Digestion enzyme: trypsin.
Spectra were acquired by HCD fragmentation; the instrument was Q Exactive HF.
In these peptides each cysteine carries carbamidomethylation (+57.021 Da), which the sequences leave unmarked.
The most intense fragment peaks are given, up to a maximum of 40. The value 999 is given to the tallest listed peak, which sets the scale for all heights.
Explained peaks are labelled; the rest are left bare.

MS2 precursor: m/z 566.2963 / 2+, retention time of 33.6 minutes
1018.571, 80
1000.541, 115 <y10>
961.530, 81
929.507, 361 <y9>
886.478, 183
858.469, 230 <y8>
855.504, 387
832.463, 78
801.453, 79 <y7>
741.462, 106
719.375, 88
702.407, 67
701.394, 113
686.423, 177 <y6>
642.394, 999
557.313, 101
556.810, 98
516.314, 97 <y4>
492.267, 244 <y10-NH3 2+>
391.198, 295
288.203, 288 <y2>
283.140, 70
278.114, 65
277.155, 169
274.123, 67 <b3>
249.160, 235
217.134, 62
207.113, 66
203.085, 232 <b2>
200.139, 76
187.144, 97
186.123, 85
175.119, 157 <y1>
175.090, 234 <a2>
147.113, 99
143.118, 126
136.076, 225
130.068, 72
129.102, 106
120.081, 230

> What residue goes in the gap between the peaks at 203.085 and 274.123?
A difference of 71.038 is observed; it matches alanine (A), residue mass 71.037.

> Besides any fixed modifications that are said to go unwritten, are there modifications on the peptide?
No, none.

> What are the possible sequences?
MAAGDGLVELR [99%]

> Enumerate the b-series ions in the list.
b2 and b3.

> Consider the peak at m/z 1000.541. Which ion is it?
The peak at m/z 1000.541 is the ion y10, which here means the last 10 residues (AAGDGLVELR), charge 1+.